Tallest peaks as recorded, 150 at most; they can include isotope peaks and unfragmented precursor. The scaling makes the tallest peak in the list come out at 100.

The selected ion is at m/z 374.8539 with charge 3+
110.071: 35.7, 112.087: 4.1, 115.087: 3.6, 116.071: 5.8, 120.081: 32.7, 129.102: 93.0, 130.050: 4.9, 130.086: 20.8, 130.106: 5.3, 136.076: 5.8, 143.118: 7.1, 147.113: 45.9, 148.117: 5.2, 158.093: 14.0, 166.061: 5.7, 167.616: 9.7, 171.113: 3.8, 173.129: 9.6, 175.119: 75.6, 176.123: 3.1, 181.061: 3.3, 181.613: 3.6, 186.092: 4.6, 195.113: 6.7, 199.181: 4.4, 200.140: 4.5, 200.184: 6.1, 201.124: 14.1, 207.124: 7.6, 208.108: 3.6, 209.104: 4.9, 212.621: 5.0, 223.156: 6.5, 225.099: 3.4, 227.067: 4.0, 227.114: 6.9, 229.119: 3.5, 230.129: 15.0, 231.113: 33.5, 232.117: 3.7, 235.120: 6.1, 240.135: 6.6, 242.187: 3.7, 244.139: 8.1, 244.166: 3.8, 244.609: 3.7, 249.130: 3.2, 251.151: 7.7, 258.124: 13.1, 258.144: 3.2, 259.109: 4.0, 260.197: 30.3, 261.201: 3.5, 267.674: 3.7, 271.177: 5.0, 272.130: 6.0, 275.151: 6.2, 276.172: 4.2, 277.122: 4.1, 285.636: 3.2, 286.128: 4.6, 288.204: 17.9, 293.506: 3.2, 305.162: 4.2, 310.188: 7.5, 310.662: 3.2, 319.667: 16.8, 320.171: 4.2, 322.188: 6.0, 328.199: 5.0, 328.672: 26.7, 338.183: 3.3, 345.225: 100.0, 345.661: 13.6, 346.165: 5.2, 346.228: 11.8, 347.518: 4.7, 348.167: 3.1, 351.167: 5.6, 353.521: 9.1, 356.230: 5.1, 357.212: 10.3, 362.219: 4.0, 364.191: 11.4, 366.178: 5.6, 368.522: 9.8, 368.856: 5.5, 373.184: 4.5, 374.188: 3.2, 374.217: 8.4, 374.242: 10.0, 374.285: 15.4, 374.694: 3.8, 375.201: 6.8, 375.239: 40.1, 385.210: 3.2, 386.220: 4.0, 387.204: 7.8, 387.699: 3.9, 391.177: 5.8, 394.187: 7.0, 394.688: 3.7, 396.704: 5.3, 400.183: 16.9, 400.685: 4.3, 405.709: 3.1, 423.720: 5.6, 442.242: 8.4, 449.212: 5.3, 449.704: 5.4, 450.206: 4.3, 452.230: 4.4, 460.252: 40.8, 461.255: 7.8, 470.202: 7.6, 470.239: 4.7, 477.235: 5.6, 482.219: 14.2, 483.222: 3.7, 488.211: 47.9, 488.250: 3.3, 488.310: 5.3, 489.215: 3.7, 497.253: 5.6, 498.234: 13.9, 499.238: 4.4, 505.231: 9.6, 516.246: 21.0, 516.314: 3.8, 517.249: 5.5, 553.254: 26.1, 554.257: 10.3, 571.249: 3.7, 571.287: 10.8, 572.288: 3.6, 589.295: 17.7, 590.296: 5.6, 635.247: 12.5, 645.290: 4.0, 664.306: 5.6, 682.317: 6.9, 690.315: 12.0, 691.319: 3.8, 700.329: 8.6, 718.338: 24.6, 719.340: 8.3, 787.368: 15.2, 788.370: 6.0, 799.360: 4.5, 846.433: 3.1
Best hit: Q[Deamidated]FKEEDGLR
Confidence: fairly high, 85%
Could also be: QFKEEDGLR via the M+1 peak [very low, 10%]
The 1 Da shift has two readings: isotope or deamidation.
PTMs: deamidation on Q1
Molecular formula: C48H75N13O18
Calculated mass: 1121.5353 Da
Matched intensity: 30%
Cleavages seen: 8 of 8
Residues the ladder does not order: none
Peak annotations for the leading candidate: y1 (175.119), y2 (288.204), y3 (345.225), y4 (460.252), y5 (589.295), y6 (718.338), y7 (846.433), y7^2+ (423.720), y8^2+ (497.253), b2 (277.122), y1-NH3 (158.093), y2-NH3 (271.177), y3-NH3 (328.199), y4-H2O (442.242), y5-H2O (571.287), y6-H2O (700.329), y8-H2O^2+ (488.250), b2-H2O (259.109), b3-H2O (387.204), b4-H2O (516.246), b5-H2O (645.290), immonium R-NH3 (112.087), immonium F (120.081), y1 isotope (176.123), y3 isotope (346.228), y4 isotope (461.255), b4-H2O isotope (517.249), y5-H2O isotope (572.288), y5 isotope (590.296), y6 isotope (719.340)

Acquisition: The sample derives from Homo sapiens. Experimental condition: clinical group: histologically normal; time: adult; material: frontal cortex; extract: basic reversed-phase peptide fractionation; method: basic reversed-phase fractionation, LTQ Orbitrap Elite; fraction: 11. Proteins were digested with trypsin. Fragmented using HCD.